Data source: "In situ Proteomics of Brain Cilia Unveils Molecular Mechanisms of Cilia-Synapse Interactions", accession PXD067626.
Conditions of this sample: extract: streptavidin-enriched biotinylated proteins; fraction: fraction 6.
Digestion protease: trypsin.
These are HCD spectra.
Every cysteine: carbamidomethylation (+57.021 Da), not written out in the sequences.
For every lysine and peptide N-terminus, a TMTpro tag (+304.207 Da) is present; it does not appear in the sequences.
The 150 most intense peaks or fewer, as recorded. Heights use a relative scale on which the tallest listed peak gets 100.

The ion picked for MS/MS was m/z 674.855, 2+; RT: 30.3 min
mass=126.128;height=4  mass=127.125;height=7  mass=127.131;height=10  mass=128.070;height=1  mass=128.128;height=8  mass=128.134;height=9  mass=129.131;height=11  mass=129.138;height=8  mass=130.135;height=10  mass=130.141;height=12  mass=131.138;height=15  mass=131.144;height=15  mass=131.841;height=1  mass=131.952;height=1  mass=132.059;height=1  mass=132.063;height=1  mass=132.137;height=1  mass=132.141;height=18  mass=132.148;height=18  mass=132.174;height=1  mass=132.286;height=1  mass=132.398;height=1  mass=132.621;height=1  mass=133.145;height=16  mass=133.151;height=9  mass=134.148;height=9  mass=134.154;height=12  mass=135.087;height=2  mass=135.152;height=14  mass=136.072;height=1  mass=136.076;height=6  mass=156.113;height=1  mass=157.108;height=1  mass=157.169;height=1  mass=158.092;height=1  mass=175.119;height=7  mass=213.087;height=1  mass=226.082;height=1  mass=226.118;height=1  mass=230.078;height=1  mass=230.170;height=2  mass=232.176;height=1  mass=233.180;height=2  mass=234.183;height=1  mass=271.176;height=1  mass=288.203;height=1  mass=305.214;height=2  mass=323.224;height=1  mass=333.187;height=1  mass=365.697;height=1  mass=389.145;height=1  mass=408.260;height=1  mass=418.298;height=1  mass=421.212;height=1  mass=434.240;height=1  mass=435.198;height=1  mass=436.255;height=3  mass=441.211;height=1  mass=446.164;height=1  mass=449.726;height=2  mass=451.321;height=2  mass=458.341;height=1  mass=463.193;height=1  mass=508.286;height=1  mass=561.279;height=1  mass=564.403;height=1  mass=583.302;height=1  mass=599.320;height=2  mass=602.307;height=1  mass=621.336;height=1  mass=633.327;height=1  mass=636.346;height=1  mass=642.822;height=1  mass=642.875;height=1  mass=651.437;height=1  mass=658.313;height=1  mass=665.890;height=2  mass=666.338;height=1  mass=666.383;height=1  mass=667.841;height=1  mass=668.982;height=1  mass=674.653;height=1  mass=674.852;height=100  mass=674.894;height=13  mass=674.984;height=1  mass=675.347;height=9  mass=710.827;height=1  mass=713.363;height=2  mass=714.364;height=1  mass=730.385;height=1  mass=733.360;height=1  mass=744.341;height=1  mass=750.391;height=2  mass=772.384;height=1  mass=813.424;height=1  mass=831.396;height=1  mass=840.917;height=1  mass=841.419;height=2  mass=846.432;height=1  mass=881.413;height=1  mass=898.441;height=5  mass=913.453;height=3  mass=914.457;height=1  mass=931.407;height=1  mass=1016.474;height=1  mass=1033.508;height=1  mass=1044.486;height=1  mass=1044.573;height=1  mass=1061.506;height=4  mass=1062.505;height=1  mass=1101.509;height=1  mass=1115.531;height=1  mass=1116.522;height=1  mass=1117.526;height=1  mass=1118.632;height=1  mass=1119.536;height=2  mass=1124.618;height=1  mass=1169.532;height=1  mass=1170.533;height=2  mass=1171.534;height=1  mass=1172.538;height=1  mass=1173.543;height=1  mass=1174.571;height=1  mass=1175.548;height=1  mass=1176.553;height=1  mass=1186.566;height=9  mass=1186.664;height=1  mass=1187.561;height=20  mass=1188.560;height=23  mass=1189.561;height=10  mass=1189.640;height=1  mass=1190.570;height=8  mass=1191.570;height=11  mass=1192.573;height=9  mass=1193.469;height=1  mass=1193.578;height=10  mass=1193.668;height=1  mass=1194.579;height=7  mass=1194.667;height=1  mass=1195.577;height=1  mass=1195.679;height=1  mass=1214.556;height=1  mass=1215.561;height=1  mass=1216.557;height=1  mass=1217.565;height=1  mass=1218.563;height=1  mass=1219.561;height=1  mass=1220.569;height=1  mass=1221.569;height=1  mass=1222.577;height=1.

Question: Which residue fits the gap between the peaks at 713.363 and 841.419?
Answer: Between the peaks lies a gap of 128.056, matching glutamine (Q), for which the residue mass is 128.059.

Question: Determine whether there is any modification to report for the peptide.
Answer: No, none to report.

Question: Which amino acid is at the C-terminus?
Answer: Arginine, written R.

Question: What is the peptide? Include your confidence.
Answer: MYNQGYIR (99%)

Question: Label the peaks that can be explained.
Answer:
tag reporter: 126.128
tag reporter: 127.125
tag reporter: 127.131
tag reporter: 128.128
tag reporter: 128.134
tag reporter: 129.131
tag reporter: 129.138
tag reporter: 130.135
tag reporter: 130.141
tag reporter: 131.138
tag reporter: 131.144
tag reporter: 132.137
tag reporter: 132.141
tag reporter: 132.148
tag reporter: 133.145
tag reporter: 133.151
tag reporter: 134.148
tag reporter: 134.154
tag reporter: 135.152
imm(Y): 136.076
y(1)-H2O: 157.108
y(1)-NH3: 158.092
y(1): 175.119
y(2)-NH3: 271.176
y(2): 288.203
tag ion: 305.214
a(1): 408.260
y(3)-NH3: 434.240
b(1): 436.255
int. YNQG: 463.193
y(4): 508.286
b(2): 599.320
y(5): 636.346
parent-NH3²⁺: 666.338
parent²⁺: 674.852
b(3): 713.363
b(3)+i: 714.364
y(6)-NH3: 733.360
y(6): 750.391
a(4): 813.424
b(4): 841.419
b(5)-NH3: 881.413
b(5): 898.441
y(7): 913.453
y(7)+i: 914.457
a(6): 1033.508
b(6)-NH3: 1044.486
b(6): 1061.506
b(6)+i: 1062.505

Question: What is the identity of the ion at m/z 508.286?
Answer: m/z 508.286 represents y(4), namely the last 4 residues (GYIR), charge 1+.

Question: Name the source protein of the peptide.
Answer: NADH dehydrogenase [ubiquinone] 1 alpha subcomplex subunit 10, mitochondrial (Ndufa10, Q99LC3), residues 173 to 180.